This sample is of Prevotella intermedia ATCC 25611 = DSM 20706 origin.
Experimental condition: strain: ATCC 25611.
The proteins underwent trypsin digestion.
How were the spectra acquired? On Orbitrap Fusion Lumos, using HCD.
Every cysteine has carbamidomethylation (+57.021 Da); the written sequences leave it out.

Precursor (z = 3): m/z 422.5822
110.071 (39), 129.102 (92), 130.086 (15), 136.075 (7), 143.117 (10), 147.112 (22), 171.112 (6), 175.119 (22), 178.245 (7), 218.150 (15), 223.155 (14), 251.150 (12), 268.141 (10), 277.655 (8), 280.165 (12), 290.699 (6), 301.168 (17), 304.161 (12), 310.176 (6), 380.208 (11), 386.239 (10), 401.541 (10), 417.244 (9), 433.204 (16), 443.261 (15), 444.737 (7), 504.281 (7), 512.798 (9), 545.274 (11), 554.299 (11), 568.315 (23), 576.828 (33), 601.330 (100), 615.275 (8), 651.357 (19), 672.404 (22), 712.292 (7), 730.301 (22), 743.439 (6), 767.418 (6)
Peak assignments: y1-H2O 129.102, y1-NH3 130.086, y1 147.112, y2 218.150, y4 386.239, y5 443.261, y10-NH3²⁺ 504.281, y10²⁺ 512.798, y11-NH3²⁺ 568.315, y11²⁺ 576.828
Shortlist:
1. IQRPLSQGPAAK 0.99
Mass error: -0.3 ppm | Matched intensity: 35% | Bond coverage: 6 of 11 | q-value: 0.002 | Taxon: Prevotella intermedia | Peptide ends: one end was not made by the enzyme | Order not fixed by the main ion series: R3-Q7, P9-A10